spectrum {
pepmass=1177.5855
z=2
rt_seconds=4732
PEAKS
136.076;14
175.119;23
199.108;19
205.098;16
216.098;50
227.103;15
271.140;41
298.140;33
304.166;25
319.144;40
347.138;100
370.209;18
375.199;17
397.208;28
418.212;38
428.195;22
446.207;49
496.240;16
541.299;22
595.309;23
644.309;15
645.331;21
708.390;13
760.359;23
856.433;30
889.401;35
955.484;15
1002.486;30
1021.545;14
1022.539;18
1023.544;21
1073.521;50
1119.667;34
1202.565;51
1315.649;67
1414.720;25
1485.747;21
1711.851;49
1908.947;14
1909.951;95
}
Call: TGGMVPTPEAVLEAIENAAQAER (probable)
Modifications: none | Monoisotopic mass: 2353.1584 Da | Precursor error: -0.8 ppm | Intensity explained: 43% | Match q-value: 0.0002 | From protein: 3-methyl-2-oxobutanoate dehydrogenase subunit VorB (vorB, A0A857DJL7) | Residues the ladder does not order: T1-G3, P6-T7, P8-N17, A18-Q20
Peak identities: 347.138: b4, 216.098: b3, 446.207: b5, 271.140: internal AAQ, 319.144: a4, 418.212: a5, 298.140: internal PEA, 397.208: internal PEAV, 304.166: y2, 175.119: y1, 595.309: internal PTPEAV, 428.195: b5-18, 645.331: y6, 375.199: y3, 496.240: internal PTPEA, 644.309: b7

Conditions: The sample was sourced from Dehalobacter restrictus. Enzyme: trypsin. Fragmentation was carried out by HCD, with Orbitrap Exploris 480 as the instrument.